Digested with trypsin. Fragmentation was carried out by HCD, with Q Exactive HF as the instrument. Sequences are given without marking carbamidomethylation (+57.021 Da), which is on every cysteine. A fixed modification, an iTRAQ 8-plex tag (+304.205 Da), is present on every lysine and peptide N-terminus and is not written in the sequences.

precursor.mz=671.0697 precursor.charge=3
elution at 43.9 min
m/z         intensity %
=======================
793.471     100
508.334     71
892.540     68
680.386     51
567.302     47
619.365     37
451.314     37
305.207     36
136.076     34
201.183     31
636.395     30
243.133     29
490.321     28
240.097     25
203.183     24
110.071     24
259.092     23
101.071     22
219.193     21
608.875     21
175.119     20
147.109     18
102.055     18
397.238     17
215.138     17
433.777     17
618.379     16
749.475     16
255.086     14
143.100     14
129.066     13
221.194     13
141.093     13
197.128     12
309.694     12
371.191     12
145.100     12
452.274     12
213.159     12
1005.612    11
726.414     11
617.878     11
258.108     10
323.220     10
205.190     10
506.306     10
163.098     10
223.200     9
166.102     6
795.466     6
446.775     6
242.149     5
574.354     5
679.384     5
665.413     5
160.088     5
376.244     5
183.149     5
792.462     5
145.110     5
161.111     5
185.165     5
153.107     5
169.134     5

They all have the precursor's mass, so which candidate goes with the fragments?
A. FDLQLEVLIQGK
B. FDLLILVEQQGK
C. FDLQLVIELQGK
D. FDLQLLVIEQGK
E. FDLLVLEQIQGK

E, FDLLVLEQIQGK. How many b and y ions match? 7 for A, 7 for B, 7 for C, 6 for D and 10 for E.

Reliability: 0.99
Fragment annotation:
451.31: y1+
508.33: y2+
636.40: y3+
749.48: y4+
452.27: b1+
567.30: b2+
680.39: b3+
793.47: b4+
892.54: b5+
1005.61: b6+
490.32: y2-H2O+
618.38: y3-H2O+
619.37: y3-NH3+
371.19: internal-LEQ
101.07: imm. Q
102.06: imm. E
305.21: tag ion